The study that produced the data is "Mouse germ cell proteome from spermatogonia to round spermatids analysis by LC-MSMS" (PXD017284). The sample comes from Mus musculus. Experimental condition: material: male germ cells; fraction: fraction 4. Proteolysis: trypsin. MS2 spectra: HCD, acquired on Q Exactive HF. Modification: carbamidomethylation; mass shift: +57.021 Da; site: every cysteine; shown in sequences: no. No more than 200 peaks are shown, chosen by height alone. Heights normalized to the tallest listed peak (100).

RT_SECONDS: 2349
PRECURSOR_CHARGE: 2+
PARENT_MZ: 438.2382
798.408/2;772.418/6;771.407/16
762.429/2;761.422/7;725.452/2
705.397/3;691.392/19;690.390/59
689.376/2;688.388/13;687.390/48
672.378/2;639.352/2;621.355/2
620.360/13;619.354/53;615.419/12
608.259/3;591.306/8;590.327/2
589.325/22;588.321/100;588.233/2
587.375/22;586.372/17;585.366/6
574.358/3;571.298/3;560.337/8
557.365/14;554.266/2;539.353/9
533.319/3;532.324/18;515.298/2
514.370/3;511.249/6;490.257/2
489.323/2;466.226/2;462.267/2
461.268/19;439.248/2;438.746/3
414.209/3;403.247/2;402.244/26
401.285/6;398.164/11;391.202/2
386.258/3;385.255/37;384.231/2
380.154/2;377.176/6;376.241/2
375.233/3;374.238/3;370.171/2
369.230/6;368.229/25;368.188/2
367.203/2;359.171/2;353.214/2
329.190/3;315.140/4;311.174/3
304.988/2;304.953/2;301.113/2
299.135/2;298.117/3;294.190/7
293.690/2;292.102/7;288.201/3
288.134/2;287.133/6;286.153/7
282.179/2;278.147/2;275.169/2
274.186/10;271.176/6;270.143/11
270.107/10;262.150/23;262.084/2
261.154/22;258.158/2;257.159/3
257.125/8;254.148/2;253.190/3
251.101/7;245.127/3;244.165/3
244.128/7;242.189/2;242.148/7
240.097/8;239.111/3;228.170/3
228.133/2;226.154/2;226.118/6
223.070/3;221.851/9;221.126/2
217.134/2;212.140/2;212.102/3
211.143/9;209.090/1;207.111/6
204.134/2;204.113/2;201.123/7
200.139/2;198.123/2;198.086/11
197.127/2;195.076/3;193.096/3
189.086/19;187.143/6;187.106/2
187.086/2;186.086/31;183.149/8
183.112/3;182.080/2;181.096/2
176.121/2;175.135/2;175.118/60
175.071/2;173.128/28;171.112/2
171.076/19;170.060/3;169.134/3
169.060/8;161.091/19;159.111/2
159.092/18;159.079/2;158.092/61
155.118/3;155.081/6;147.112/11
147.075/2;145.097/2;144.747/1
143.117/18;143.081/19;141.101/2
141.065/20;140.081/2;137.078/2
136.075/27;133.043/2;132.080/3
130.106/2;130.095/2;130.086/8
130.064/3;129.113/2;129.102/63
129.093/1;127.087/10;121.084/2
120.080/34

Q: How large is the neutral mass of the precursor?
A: 874.462 Da, obtained as 2 × (m/z − 1.00728).

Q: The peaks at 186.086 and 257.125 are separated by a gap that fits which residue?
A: Gap 71.039: alanine (A), residue mass 71.037.

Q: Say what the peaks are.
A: 175.118 y1 +R; 288.201 y2 +L; 385.255 y3 +P; 532.324 y4 +F; 619.354 y5 +S; 690.390 y6 +A; 761.422 y7 +A; 186.086 b2 +NA; 257.125 b3 +A; 271.176 y2-NH3; 368.229 y3-NH3; 515.298 y4-NH3; 672.378 y6-H2O; 169.060 b2-NH3; 239.111 b3-H2O; 240.097 b3-NH3; 158.092 a2; 120.080 immonium F; 129.113 immonium R; 121.084 immonium F M+1; 176.121 y1 M+1; 369.230 y3-NH3 M+1; 386.258 y3 M+1; 620.360 y5 M+1; 691.392 y6 M+1; 762.429 y7 M+1

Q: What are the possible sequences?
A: NAASFPLR
Conf.: almost certain
Alternatives: none

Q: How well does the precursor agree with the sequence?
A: We calculate m/z 438.2403, so the error is -4.9 ppm.

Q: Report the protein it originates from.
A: Nipped-B-like protein (Nipbl, Q6KCD5), residues 266 to 273.

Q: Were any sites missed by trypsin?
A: Missed sites: 0.

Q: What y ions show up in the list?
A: y1, y2, y3, y4, y5, y6 and y7.